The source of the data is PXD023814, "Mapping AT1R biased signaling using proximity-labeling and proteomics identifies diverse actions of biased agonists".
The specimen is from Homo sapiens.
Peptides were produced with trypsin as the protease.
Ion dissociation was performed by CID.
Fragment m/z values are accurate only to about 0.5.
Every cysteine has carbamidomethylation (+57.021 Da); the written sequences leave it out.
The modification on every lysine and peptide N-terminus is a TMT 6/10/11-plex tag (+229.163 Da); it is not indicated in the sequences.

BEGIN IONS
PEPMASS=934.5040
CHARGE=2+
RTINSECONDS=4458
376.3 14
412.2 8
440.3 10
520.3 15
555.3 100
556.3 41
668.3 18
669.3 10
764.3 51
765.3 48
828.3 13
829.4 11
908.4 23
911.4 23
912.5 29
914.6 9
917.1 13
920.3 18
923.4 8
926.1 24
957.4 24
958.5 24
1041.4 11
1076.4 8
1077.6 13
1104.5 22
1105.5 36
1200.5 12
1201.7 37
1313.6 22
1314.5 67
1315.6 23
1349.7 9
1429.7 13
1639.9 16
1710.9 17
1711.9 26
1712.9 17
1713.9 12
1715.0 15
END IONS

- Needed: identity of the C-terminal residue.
  It is lysine (K).

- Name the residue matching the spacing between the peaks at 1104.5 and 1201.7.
  They sit 97.2 apart, and that matches proline (P) (residue mass 97.1).

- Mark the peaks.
  376.3 = y1 | 520.3 = y3 | 764.3 = y5 | 911.4 = y6 | 1200.5 = y8 | 1313.6 = y9 | 440.3 = b2 | 555.3 = b3 | 668.3 = b4 | 828.3 = b5 | 957.4 = b6 | 1104.5 = b7 | 1201.7 = b8 | 412.2 = a2 | 1076.4 = a7 | 556.3 = b3 isotope | 669.3 = b4 isotope

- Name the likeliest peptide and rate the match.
  PLDICEFPFGSK
P(correct): 0.99

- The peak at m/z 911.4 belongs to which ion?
  m/z 911.4: y6, the last 6 residues (FPFGSK), charge 1+.

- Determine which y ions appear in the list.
  y1, y3, y5, y6, y8 and y9.

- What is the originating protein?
  Mothers against decapentaplegic homolog 5 (SMAD5, Q99717), residues 106 to 117.

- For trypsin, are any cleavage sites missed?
  Zero.